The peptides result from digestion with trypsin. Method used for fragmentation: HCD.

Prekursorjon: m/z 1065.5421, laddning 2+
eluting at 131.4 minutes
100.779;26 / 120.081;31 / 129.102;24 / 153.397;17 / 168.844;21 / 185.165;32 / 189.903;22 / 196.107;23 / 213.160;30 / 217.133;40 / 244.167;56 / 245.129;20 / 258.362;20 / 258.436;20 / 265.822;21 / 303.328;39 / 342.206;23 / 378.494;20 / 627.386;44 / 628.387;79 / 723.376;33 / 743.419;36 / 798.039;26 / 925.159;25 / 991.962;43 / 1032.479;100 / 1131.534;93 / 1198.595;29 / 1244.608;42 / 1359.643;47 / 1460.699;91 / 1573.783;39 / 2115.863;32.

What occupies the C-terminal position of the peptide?
It is lysine (K).

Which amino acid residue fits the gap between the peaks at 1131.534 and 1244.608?
Delta = 113.074; match: leucine or isoleucine (L/I) (residue mass 113.084).

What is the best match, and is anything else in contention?
VLENTLTDIVC[Carbamidomethyl]ELSNANPK - 99%

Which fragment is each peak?
244.17: y2, 743.42: y7, 1032.48: y9, 1131.53: y10, 1244.61: y11, 1359.64: y12, 1460.70: y13, 1573.78: y14, 213.16: b2, 342.21: b3, 129.10: y1-18, 185.17: a2

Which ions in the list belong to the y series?
y2, y7, y9, y10, y11, y12, y13 and y14.

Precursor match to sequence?
The deviation from the calculated m/z of 1065.5410 is +1.0 ppm.